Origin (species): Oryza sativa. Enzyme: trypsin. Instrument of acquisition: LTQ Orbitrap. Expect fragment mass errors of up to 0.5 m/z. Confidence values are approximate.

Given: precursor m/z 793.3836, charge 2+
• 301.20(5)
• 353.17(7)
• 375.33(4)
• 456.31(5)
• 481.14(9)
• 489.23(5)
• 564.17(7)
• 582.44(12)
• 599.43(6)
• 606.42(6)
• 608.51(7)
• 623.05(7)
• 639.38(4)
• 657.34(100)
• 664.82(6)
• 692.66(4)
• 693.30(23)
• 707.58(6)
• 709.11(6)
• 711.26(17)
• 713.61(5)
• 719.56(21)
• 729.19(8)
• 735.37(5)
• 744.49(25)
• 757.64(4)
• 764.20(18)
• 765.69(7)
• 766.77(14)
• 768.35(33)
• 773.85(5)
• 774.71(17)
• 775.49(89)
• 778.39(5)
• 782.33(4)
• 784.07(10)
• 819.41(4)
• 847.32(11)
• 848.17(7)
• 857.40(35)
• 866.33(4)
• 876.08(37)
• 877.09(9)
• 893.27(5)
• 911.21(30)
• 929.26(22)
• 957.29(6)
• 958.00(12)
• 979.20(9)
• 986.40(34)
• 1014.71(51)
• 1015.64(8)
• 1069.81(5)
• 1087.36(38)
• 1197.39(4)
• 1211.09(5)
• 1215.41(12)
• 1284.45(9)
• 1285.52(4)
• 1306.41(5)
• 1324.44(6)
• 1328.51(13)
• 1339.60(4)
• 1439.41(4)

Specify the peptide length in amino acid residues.
Its length is 14 residues.

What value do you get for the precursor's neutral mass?
With 1.00728 as the proton mass, (m/z − 1.00728) × 2 = 1584.753 Da.

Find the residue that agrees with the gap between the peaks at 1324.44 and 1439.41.
The step is 114.97; aspartate (D) has residue mass 115.03 and matches it.

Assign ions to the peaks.
657.34 (y(6)) | 1087.36 (y(10)) | 857.40 (y(8)) | 986.40 (y(9)) | 911.21 (b(8)-H2O) | 929.26 (b(8)) | 711.26 (b(6)-H2O) | 1328.51 (y(12)) | 1215.41 (y(11)) | 784.07 (precursor-H2O²⁺) | 481.14 (b(4)-H2O) | 729.19 (b(6)) | 353.17 (b(3)-H2O) | 664.82 (y(12)²⁺) | 1324.44 (b(12)) | 489.23 (y(4)) | 1306.41 (b(12)-H2O) | 1197.39 (y(11)-H2O) | 1439.41 (b(13)) | 782.33 (b(7)-H2O)

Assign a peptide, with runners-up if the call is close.
EQLQTEAEPANLDK
Estimated probability: 99%